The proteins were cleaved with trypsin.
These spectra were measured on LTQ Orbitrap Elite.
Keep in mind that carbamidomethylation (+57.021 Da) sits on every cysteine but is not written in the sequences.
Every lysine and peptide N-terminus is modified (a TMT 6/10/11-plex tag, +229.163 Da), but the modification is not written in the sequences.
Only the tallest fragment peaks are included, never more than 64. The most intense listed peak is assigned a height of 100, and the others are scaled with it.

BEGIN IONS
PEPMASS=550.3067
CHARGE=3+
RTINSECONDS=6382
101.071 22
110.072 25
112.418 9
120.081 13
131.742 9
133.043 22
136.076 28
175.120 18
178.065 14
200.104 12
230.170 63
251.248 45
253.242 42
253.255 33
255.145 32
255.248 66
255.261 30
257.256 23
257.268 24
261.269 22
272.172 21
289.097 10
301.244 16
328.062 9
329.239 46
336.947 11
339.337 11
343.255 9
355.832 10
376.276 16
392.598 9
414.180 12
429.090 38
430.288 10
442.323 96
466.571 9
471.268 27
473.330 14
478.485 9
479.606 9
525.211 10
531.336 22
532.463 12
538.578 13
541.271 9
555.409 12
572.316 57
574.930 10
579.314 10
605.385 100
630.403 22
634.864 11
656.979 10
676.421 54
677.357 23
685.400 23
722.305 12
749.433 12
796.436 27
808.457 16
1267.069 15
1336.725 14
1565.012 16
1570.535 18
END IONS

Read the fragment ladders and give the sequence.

The precursor ion (m/z 550.3067, charge 3+) has a neutral mass of 1647.898 Da.

From the C-terminus, the y series, with water plus one proton (19.018) as its origin:
y1 175.120: +156.102 = R
y2 272.172: +97.052 = P
y4 471.268: +199.096 = maybe A + Q; order not shown
y5 572.316: +101.048 = T
y6 685.400: +113.084 = L/I
Last y -> MH+ (whole peptide): 963.51 = an unresolved gap

Series: b; read from: N-terminus; start: a proton (1.007):
b1 329.239: +328.232 = V with the terminal +229.16
b2 442.323: +113.084 = L/I
b3 605.385: +163.062 = Y
b4 676.421: +71.036 = A

b 676.421 plus y 685.400 differs from the neutral mass plus two protons by 288.09 = maybe C(+57.02) + Q; order not shown

From these steps alone: VLYA<288.09>LT<199.096>PR. Any L could be I.

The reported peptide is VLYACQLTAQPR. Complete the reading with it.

288.09 = C[Carbamidomethyl]Q (calculated 288.089)
199.096 = AQ (calculated 199.096)
Its calculated mass is 1647.897 Da, and the precursor gives 1647.898.

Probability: 99%
Assignments:
175.12  y1
272.17  y2
471.27  y4
572.32  y5
685.40  y6
329.24  b1
442.32  b2
605.39  b3
676.42  b4
255.15  y2-17
796.44  y7-17
301.24  a1
101.07  immonium Q
133.04  immonium C(cam)
136.08  immonium Y
230.17  tag ion